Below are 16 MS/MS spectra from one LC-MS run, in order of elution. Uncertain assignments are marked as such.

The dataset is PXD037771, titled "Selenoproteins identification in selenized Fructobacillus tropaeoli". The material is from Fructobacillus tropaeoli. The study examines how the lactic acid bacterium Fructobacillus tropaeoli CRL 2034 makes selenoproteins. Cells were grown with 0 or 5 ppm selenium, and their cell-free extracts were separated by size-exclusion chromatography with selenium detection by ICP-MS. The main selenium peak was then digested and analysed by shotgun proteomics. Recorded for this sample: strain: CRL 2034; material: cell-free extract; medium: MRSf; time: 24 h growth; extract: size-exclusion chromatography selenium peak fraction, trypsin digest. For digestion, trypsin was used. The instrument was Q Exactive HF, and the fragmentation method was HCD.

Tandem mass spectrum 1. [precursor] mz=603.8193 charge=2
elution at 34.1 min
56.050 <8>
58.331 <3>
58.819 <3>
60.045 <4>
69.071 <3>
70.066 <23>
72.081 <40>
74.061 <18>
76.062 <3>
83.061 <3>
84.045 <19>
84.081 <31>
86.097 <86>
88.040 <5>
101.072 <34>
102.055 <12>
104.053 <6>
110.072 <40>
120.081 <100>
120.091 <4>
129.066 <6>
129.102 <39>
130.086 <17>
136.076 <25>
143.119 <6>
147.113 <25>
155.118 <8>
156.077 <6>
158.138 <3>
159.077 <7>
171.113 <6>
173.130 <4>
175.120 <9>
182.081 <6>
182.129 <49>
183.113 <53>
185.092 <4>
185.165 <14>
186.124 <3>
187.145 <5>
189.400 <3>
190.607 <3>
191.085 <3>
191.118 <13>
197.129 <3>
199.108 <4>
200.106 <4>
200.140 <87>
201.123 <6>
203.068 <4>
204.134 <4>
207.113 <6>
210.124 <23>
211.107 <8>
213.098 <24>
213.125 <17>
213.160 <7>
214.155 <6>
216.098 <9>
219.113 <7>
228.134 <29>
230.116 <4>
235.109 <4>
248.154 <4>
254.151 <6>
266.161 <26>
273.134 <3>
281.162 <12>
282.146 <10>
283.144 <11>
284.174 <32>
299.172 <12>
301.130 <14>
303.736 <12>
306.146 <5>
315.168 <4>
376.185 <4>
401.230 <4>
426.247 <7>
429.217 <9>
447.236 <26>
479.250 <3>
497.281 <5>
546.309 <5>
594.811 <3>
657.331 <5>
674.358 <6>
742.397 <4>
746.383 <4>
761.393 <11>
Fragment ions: imm(S) at 60.045 | imm(V) at 72.081 | imm(Q-17) at 84.045 | imm(K-17) at 84.081 | a(1) at 101.072 | imm(H) at 110.072 | imm(F) at 120.081 | y(1)-18 at 129.102 | y(1)-17 at 130.086 | imm(Y) at 136.076 | internal VA-28 at 143.119 | y(1) at 147.113 | internal VA at 171.113 | internal AF-28 at 191.118 | a(2) at 200.140 | internal FS-28 at 207.113 | b(2)-18 at 210.124 | b(2)-17 at 211.107 | internal SQ at 216.098 | internal AF at 219.113 | b(2) at 228.134 | internal FS at 235.109 | y(2)-18 at 266.161 | internal YH-28 at 273.134 | b(3)-18 at 281.162 | b(3)-17 at 282.146 | y(2) at 284.174 | b(3) at 299.172 | internal YH at 301.130 | internal AFS at 306.146 | internal SQV at 315.168 | b(4)-17 at 429.217 | y(3) at 447.236 | y(4) at 546.309 | p-18(2+) at 594.811 | y(5)-17 at 657.331 | y(5) at 674.358 | b(7)-18 at 742.397 | y(6) at 761.393
Call: QVAFSQVYHK
Reliability: 99%
Monoisotopic mass: 1205.6193 Da

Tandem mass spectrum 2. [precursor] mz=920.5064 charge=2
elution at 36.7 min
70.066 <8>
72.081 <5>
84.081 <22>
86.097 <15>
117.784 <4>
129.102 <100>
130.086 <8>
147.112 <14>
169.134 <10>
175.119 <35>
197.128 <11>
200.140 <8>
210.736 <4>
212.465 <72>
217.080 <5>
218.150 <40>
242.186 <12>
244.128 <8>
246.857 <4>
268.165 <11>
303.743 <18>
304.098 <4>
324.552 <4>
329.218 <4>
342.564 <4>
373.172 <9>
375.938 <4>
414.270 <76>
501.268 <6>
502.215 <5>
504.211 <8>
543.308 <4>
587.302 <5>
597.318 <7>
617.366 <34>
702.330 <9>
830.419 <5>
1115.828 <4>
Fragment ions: imm(P) at 70.066 | imm(V) at 72.081 | imm(K-17) at 84.081 | imm(L/I) at 86.097 | y(1)-18 at 129.102 | y(1)-17 at 130.086 | y(1) at 147.112 | y(2)-18 at 200.140 | y(2) at 218.150 | b(2) at 242.186 | internal PGL at 268.165 | b(3) at 329.218 | internal EDK at 373.172 | y(4) at 414.270 | internal EEDK at 502.215 | y(5) at 543.308 | b(5) at 587.302 | b(6) at 702.330 | b(7) at 830.419
Call: IKSEEDKPGLSLEPVAK
Reliability: 99%
Monoisotopic mass: 1838.9989 Da

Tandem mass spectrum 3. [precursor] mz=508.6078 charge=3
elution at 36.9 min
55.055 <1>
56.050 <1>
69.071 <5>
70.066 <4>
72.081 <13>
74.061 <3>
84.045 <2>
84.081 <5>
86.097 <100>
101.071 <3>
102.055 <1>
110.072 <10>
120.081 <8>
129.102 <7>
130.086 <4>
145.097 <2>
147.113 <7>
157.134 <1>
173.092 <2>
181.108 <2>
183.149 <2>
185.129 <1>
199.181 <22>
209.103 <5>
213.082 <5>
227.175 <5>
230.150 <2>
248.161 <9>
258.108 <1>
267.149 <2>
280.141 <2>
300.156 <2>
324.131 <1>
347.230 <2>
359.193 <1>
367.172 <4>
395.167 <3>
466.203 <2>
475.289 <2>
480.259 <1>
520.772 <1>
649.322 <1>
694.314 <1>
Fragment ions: imm(V) at 72.081 | y(1)(2+) at 74.061 | imm(E-18) at 84.045 | imm(K-17) at 84.081 | imm(L/I) at 86.097 | imm(Q) at 101.071 | imm(E) at 102.055 | imm(H) at 110.072 | y(1)-18 at 129.102 | y(1)-17 at 130.086 | y(1) at 147.113 | internal LA-28 at 157.134 | internal AH-28 at 181.108 | internal LA at 185.129 | a(2) at 199.181 | internal AH at 209.103 | b(2) at 227.175 | y(2)-18 at 230.150 | y(2) at 248.161 | internal EQ at 258.108 | internal AHA at 280.141 | internal LAD at 300.156 | internal DAH at 324.131 | y(3) at 347.230 | internal ADAH at 395.167 | y(4) at 475.289 | y(9)(2+) at 520.772 | y(12)(2+) at 649.322
Call: ILADAHAEVEQVTK
Reliability: 90%
Monoisotopic mass: 1522.7991 Da

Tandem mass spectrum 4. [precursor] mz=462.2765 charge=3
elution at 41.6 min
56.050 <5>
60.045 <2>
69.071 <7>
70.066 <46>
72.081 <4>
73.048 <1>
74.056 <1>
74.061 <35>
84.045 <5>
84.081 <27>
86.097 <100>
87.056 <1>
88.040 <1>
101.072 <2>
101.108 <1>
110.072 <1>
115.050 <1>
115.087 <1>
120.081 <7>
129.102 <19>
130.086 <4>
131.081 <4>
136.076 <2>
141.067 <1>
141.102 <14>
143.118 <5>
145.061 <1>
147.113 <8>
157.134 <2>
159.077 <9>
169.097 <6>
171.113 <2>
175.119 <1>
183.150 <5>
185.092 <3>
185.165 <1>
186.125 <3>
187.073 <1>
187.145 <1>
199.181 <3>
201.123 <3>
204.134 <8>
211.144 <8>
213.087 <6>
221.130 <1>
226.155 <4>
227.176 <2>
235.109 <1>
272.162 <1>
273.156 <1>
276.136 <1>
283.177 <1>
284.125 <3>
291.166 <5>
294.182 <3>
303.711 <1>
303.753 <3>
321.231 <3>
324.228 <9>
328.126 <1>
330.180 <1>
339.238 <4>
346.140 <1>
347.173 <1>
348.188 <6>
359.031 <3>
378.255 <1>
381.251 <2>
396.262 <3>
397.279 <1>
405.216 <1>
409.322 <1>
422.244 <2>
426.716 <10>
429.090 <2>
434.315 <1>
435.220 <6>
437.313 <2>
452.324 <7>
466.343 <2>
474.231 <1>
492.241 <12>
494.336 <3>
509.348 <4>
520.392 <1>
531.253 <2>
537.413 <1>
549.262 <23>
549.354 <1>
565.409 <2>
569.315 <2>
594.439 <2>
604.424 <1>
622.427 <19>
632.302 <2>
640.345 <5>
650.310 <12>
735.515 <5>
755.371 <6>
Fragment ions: imm(S) at 60.045 | imm(P) at 70.066 | y(1)(2+) at 74.061 | imm(K-17) at 84.081 | imm(L/I) at 86.097 | internal GG-28 at 87.056 | a(1) at 101.108 | internal GG at 115.050 | y(1)-18 at 129.102 | y(1)-17 at 130.086 | internal TG-28 at 131.081 | internal TG-18 at 141.067 | internal IG-28 at 143.118 | internal GS at 145.061 | y(1) at 147.113 | internal TG at 159.077 | internal IG at 171.113 | internal PL-28 at 183.150 | y(2)-18 at 186.125 | internal LL-28 at 199.181 | y(2) at 204.134 | internal PL at 211.144 | b(2) at 226.155 | internal LL at 227.176 | internal GIT at 272.162 | y(3)-18 at 273.156 | y(3) at 291.166 | b(3)-18 at 321.231 | internal PLL at 324.228 | y(4)-18 at 330.180 | b(3) at 339.238 | y(4) at 348.188 | internal LLIG at 397.279 | b(4)-18 at 434.315 | y(5) at 435.220 | internal PLLI at 437.313 | b(4) at 452.324 | y(6)-18 at 474.231 | y(6) at 492.241 | internal PLLIG at 494.336 | y(7)-18 at 531.253 | a(5) at 537.413 | y(7) at 549.262 | b(5) at 565.409 | b(6)-18 at 604.424 | b(6) at 622.427 | y(8)-18 at 632.302 | y(8) at 650.310 | b(7) at 735.515
Call: KPLLIGITGGSGSGK
Reliability: 99%
Monoisotopic mass: 1383.8086 Da

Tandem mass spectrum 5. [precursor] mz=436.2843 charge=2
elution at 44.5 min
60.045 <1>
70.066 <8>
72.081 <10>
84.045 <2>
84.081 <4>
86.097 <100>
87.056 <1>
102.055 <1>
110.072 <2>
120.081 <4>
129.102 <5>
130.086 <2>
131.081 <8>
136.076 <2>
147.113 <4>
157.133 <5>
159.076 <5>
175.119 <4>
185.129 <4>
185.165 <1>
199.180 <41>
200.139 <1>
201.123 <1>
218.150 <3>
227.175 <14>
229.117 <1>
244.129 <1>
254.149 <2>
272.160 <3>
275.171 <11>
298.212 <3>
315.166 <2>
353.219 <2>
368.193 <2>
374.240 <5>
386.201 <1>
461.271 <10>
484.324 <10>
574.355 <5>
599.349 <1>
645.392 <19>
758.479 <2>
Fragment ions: imm(S) at 60.045 | imm(V) at 72.081 | imm(K-17) at 84.081 | imm(L/I) at 86.097 | y(1)-18 at 129.102 | y(1)-17 at 130.086 | y(1) at 147.113 | internal LA-28 at 157.133 | internal LA at 185.129 | a(2) at 199.180 | y(2)-18 at 200.139 | y(2)-17 at 201.123 | y(2) at 218.150 | b(2) at 227.175 | internal SVG at 244.129 | internal AIS-18 at 254.149 | internal AIS at 272.160 | y(3) at 275.171 | b(3) at 298.212 | internal SVGA at 315.166 | y(4) at 374.240 | y(5) at 461.271 | y(6) at 574.355 | y(7) at 645.392 | y(8) at 758.479
Call: LLAISVGAK
Reliability: 99%
Monoisotopic mass: 870.5539 Da

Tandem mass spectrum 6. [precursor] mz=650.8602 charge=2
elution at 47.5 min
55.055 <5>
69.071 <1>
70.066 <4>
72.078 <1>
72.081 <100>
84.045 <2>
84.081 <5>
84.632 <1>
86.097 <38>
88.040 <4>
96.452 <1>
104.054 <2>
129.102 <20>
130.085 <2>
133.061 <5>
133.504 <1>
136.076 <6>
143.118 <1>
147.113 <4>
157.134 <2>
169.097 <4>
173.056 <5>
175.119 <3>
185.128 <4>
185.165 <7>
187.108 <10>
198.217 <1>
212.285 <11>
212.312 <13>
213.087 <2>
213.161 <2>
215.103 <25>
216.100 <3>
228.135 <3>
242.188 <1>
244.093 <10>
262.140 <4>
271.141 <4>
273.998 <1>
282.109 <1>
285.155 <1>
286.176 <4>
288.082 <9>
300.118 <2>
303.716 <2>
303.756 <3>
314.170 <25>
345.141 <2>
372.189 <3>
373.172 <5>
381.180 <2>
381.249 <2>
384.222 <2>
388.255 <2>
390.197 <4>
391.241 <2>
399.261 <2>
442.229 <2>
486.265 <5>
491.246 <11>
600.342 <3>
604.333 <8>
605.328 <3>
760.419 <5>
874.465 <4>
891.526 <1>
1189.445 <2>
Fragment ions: imm(V) at 72.081 | imm(Q-17) at 84.045 | imm(K-17) at 84.081 | imm(L/I) at 86.097 | imm(D) at 88.040 | y(1)-18 at 129.102 | y(1)-17 at 130.085 | y(1) at 147.113 | internal VI-28 at 185.165 | a(2) at 187.108 | internal VI at 213.161 | b(2) at 215.103 | internal IN at 228.135 | internal QD at 244.093 | y(2) at 262.140 | internal NGV at 271.141 | internal ING at 285.155 | a(3) at 286.176 | b(3) at 314.170 | internal TQD at 345.141 | y(3)-18 at 372.189 | y(3)-17 at 373.172 | internal VING at 384.222 | y(3) at 390.197 | internal DVIN at 442.229 | y(4) at 491.246 | y(5) at 604.333 | y(7) at 760.419 | y(8) at 874.465
Call: VDVINGVLTQDK
Reliability: 99%
Monoisotopic mass: 1299.7034 Da

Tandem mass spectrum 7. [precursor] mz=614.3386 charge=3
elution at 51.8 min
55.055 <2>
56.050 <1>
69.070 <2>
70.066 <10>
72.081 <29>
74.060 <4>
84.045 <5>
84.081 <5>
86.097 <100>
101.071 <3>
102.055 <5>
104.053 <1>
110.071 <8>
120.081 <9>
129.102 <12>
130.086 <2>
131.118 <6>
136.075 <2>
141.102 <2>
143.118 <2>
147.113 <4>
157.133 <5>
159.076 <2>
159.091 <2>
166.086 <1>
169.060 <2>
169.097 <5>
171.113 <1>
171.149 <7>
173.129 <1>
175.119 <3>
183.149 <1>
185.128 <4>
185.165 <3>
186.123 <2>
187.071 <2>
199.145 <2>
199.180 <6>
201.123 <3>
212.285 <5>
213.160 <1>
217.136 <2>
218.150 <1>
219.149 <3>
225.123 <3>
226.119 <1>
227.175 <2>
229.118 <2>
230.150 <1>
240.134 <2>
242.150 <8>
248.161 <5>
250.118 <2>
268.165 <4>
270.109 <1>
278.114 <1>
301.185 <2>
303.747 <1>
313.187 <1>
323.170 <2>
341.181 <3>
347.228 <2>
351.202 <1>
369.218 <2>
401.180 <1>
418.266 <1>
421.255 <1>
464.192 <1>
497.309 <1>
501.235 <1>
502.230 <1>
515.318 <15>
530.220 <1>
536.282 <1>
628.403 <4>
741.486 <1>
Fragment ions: imm(P) at 70.066 | imm(V) at 72.081 | y(1)(2+) at 74.060 | imm(E-18) at 84.045 | imm(K-17) at 84.081 | imm(L/I) at 86.097 | a(1) at 102.055 | y(1)-18 at 129.102 | y(1)-17 at 130.086 | internal PA-28 at 141.102 | internal AV-28 at 143.118 | y(1) at 147.113 | internal LA-28 at 157.133 | a(2) at 159.076 | b(2)-18 at 169.060 | internal PA at 169.097 | internal AV at 171.113 | internal LA at 185.128 | b(2) at 187.071 | internal LL-28 at 199.180 | y(4)-17(2+) at 201.123 | internal LL at 227.175 | internal VE at 229.118 | y(2)-18 at 230.150 | y(2) at 248.161 | internal PAV at 268.165 | b(3)-18 at 270.109 | y(3) at 347.228 | internal ERD at 401.180 | y(4) at 418.266 | y(5)-18 at 497.309 | y(5) at 515.318 | internal ERDE at 530.220 | y(6) at 628.403 | y(7) at 741.486
Call: EGTVERDELALLPAVTK
Reliability: 99%
Monoisotopic mass: 1839.9942 Da

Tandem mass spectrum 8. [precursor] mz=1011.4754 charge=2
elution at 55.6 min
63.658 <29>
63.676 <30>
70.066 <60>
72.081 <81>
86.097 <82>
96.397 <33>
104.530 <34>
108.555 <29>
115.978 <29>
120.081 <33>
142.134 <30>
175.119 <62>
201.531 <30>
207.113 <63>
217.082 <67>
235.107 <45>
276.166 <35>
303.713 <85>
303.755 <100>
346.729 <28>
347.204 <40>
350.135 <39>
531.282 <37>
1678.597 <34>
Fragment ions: imm(P) at 70.066 | imm(V) at 72.081 | imm(L/I) at 86.097 | imm(F) at 120.081 | y(1) at 175.119 | a(2) at 207.113 | internal DT at 217.082 | b(2) at 235.107 | y(2) at 276.166 | y(3) at 347.204 | b(3) at 350.135
Call: SFDTSM[+15.9949]GFTPLAGVTM[+15.9949]ATR
Reliability: 90%
Monoisotopic mass: 2020.9234 Da

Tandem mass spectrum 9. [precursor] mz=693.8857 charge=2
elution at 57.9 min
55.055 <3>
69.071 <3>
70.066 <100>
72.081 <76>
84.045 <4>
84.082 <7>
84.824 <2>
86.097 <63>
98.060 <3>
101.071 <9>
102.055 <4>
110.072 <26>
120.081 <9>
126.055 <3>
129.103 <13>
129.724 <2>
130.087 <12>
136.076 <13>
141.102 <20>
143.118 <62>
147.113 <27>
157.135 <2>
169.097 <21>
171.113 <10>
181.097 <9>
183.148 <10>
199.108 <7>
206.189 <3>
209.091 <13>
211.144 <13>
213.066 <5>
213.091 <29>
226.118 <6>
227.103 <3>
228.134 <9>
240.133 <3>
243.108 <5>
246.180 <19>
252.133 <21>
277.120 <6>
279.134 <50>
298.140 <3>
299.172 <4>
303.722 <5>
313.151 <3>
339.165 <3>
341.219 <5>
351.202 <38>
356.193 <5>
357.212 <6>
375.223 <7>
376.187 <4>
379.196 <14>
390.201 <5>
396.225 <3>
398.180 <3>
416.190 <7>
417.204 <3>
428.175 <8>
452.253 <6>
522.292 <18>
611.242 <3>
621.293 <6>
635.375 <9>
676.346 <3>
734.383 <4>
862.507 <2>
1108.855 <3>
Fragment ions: imm(P) at 70.066 | imm(V) at 72.081 | imm(E-18) at 84.045 | imm(K-17) at 84.082 | imm(L/I) at 86.097 | imm(Q) at 101.071 | a(1) at 102.055 | imm(F) at 120.081 | y(1)-18 at 129.103 | y(1)-17 at 130.087 | internal PA-28 at 141.102 | internal AV-28 at 143.118 | y(1) at 147.113 | internal PA at 169.097 | internal AV at 171.113 | a(2) at 199.108 | b(2)-18 at 209.091 | b(2) at 227.103 | internal VQ at 228.134 | internal QN at 243.108 | y(2) at 246.180 | internal FE at 277.120 | b(3) at 298.140 | internal AVQ at 299.172 | internal NLI at 341.219 | internal QNL at 356.193 | y(3)-18 at 357.212 | y(3) at 375.223 | internal FEV at 376.187 | b(4)-18 at 379.196 | internal IFE at 390.201 | internal PAVQ at 396.225 | y(4) at 522.292 | b(6)-18 at 621.293 | y(5) at 635.375 | b(7)-18 at 734.383 | y(7) at 862.507
Call: EPAVQNLIFEVK
Reliability: 99%
Monoisotopic mass: 1385.7555 Da

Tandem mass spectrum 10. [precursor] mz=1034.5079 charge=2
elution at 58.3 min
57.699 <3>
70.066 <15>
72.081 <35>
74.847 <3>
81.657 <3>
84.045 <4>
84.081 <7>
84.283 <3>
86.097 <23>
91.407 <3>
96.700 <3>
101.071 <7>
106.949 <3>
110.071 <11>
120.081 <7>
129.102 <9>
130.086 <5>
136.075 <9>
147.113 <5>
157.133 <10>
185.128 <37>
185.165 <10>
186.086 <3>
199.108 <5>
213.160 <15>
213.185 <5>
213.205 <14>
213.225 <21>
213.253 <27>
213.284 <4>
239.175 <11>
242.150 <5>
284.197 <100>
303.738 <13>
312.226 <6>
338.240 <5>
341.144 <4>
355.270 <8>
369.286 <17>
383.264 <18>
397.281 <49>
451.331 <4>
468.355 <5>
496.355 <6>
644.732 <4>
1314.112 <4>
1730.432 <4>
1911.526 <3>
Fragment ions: imm(P) at 70.066 | imm(V) at 72.081 | imm(E-18) at 84.045 | imm(K-17) at 84.081 | imm(L/I) at 86.097 | imm(Q) at 101.071 | y(1)-18 at 129.102 | y(1)-17 at 130.086 | imm(Y) at 136.075 | y(1) at 147.113 | a(2) at 157.133 | b(2) at 185.128 | internal LV-28 at 185.165 | internal LV at 213.160 | b(3) at 284.197 | internal VLV at 312.226 | internal PEN at 341.144 | a(4) at 369.286 | b(4) at 397.281 | a(5) at 468.355 | b(5) at 496.355
Call: ALVLVPENDWSQYDYQK
Reliability: 90%
Monoisotopic mass: 2066.9949 Da

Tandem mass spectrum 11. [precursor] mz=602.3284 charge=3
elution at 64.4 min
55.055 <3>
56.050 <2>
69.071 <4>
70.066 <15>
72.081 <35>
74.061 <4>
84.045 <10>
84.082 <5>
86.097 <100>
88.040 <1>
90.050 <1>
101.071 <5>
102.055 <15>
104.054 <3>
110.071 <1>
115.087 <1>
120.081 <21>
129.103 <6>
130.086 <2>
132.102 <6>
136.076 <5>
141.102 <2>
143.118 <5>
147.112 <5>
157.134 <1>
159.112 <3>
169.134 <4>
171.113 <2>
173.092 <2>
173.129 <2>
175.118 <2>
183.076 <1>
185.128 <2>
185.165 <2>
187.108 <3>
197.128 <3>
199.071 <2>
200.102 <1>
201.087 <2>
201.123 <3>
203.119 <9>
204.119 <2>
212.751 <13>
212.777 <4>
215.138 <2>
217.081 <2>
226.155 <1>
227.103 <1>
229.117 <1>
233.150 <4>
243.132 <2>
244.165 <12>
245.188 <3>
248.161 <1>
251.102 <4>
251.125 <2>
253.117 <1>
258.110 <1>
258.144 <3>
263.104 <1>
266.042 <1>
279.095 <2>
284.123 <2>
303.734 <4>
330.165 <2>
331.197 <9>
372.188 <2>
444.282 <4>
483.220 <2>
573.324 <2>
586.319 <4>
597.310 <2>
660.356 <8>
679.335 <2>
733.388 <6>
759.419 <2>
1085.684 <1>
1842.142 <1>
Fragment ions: imm(P) at 70.066 | imm(V) at 72.081 | y(1)(2+) at 74.061 | imm(E-18) at 84.045 | imm(K-17) at 84.082 | imm(L/I) at 86.097 | imm(D) at 88.040 | imm(E) at 102.055 | imm(F) at 120.081 | y(1)-18 at 129.103 | y(1)-17 at 130.086 | b(3)-18(2+) at 141.102 | internal GL-28 at 143.118 | y(1) at 147.112 | internal VS-28 at 159.112 | internal GL at 171.113 | internal TA at 173.092 | internal IS-28 at 173.129 | internal EA-18 at 183.076 | internal VS at 187.108 | internal LT-18 at 197.128 | internal SE-18 at 199.071 | internal EA at 201.087 | internal IS at 201.123 | internal LT at 215.138 | internal SE at 217.081 | y(2)-18 at 226.155 | internal IE at 243.132 | y(2) at 244.165 | internal AVS at 258.144 | internal DF at 263.104 | internal SEI at 330.165 | y(3) at 331.197 | y(4) at 444.282 | y(5) at 573.324 | b(6) at 586.319 | y(6) at 660.356 | b(7) at 733.388 | y(7) at 759.419
Call: KGLTADFIEAVSEISPK
Reliability: 99%
Monoisotopic mass: 1803.9618 Da

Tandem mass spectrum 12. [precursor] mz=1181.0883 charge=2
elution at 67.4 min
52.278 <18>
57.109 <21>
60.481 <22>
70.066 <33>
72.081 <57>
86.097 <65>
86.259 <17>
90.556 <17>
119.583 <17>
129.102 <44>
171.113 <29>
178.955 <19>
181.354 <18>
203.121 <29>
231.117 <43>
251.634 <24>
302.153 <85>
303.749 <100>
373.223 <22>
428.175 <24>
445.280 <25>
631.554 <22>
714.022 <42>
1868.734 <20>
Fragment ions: imm(V) at 72.081 | imm(L/I) at 86.097 | y(1)-18 at 129.102 | a(2) at 203.121 | b(2) at 231.117 | b(3) at 302.153 | y(4) at 445.280
Call: MVAVLDDNQDM[+15.9949]IVEVVEGLQK
Reliability: 60%
Other candidates: another sequence or form [40%]

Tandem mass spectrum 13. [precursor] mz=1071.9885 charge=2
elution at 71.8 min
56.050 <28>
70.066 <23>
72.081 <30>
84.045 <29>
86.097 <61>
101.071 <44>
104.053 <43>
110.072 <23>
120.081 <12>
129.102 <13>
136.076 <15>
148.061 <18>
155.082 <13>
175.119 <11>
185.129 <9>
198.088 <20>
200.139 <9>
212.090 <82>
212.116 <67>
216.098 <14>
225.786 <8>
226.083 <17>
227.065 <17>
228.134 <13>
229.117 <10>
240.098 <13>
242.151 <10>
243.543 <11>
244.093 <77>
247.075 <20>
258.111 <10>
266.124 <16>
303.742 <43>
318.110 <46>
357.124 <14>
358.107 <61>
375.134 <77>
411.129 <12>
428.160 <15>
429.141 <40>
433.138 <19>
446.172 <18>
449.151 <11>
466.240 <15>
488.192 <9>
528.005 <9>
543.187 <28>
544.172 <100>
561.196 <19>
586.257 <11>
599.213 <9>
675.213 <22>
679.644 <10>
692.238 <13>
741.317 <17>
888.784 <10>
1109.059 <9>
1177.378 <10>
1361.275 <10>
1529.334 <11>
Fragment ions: imm(V) at 72.081 | imm(E-18) at 84.045 | imm(L/I) at 86.097 | a(1) at 101.071 | imm(M) at 104.053 | imm(H) at 110.072 | y(1) at 148.061 | internal IA at 185.129 | internal NI-28 at 200.139 | a(2) at 216.098 | b(2)-18 at 226.083 | b(2)-17 at 227.065 | internal NI at 228.134 | b(2) at 244.093 | internal DM at 247.075 | internal HQ at 266.124 | internal DMA at 318.110 | b(3)-18 at 357.124 | b(3)-17 at 358.107 | b(3) at 375.134 | b(4)-18 at 428.160 | b(4)-17 at 429.141 | internal DMAD at 433.138 | b(4) at 446.172 | internal MADM at 449.151 | internal SLHQ at 466.240 | b(5)-18 at 543.187 | b(5)-17 at 544.172 | b(5) at 561.196 | b(6)-17 at 675.213 | b(6) at 692.238 | y(6) at 741.317
Call: QDMADMIANIVSLHQQEAE
Reliability: 90%
Monoisotopic mass: 2141.9722 Da

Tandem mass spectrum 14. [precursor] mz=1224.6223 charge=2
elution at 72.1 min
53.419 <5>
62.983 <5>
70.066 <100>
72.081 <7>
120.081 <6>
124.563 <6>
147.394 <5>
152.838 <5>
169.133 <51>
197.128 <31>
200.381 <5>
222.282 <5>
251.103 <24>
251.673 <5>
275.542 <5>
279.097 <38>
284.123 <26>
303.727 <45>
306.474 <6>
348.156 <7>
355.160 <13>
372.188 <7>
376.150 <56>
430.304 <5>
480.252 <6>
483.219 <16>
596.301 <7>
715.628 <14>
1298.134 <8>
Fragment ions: imm(P) at 70.066 | imm(V) at 72.081 | internal PV-28 at 169.133 | internal PV at 197.128 | a(2) at 251.103 | b(2) at 279.097 | internal PAD at 284.123 | a(3) at 348.156 | internal PADA at 355.160 | b(3) at 376.150 | y(4) at 430.304 | internal PADAQ at 483.219 | internal PADAQL at 596.301
Call: DYPVPADAQLLISNYQDDLGLK
Reliability: 60%
Other candidates: another sequence or form [40%]

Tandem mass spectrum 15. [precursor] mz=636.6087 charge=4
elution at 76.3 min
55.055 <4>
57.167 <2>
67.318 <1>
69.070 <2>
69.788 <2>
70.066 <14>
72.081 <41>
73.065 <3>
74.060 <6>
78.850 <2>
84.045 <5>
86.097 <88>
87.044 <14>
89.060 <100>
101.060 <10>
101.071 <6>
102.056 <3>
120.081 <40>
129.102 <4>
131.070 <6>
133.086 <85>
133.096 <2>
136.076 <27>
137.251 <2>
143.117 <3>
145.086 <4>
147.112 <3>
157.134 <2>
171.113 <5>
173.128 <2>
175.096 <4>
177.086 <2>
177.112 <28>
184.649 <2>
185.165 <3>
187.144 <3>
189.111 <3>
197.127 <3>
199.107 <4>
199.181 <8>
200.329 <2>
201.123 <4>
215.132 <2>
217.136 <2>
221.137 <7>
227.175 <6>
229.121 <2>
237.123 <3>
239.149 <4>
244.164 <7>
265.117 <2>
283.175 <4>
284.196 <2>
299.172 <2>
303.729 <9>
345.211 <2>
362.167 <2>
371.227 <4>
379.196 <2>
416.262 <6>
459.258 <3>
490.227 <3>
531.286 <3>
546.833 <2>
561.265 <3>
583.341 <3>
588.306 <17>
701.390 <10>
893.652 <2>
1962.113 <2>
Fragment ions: imm(P) at 70.066 | imm(V) at 72.081 | y(1)(2+) at 74.060 | imm(E-18) at 84.045 | imm(L/I) at 86.097 | imm(Q) at 101.071 | imm(E) at 102.056 | imm(F) at 120.081 | y(1)-18 at 129.102 | imm(Y) at 136.076 | internal VA-28 at 143.117 | y(1) at 147.112 | internal VA at 171.113 | internal PT at 199.107 | a(2) at 199.181 | b(2) at 227.175 | internal TY-28 at 237.123 | y(2) at 244.164 | internal TY at 265.117 | internal AVI at 284.196 | internal QAV at 299.172 | y(3) at 345.211 | internal PTY at 362.167 | y(4) at 459.258 | internal PTYQ at 490.227 | internal PTYQA at 561.265 | b(6) at 583.341 | y(5) at 588.306 | y(6) at 701.390
Call: LLEGVAVGALFPTYQAVILENTPK
Reliability: 90%
Monoisotopic mass: 2542.4047 Da

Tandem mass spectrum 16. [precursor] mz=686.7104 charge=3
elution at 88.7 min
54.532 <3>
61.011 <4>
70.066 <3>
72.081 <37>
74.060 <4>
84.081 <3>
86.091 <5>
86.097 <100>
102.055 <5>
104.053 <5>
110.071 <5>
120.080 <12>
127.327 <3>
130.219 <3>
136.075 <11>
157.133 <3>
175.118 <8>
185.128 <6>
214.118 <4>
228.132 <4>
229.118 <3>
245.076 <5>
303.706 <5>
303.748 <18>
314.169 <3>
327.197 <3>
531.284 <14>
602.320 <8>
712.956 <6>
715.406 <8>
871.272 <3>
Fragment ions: imm(L/I) at 86.097 | imm(E) at 102.055 | imm(F) at 120.080 | a(2) at 157.133 | y(1) at 175.118 | b(2) at 185.128 | internal ID at 229.118 | b(3) at 314.169 | y(5) at 531.284 | y(6) at 602.320 | y(7) at 715.406
Call: LAEIDLADFELILAGLADR
Reliability: 90%
Monoisotopic mass: 2057.1045 Da